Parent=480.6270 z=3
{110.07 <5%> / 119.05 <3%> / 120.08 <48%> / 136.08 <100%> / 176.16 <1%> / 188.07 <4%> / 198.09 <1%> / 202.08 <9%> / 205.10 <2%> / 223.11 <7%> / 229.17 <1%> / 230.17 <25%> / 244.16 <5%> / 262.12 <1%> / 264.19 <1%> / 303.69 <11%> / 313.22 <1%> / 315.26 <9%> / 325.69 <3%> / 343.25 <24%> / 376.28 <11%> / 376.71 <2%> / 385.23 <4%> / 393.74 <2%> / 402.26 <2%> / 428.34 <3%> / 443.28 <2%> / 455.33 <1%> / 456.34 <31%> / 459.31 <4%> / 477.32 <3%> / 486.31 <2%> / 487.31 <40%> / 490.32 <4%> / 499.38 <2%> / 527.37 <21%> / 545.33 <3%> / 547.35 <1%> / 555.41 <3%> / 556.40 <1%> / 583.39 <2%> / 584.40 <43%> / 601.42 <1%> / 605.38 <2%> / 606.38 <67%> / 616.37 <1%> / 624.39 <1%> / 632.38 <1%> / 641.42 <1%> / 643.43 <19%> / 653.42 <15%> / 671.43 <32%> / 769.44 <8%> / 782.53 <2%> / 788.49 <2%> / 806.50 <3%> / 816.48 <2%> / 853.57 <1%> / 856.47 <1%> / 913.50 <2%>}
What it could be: unassigned

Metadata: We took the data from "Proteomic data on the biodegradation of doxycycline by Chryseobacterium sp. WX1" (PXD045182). Source organism: Chryseobacterium sp. P567. Sample conditions: strain: WX1; material: cells; time: 24 h; medium: doxycycline degradation medium. The digesting enzyme was trypsin. Fragmentation was carried out by HCD, with Orbitrap Exploris 480 as the instrument.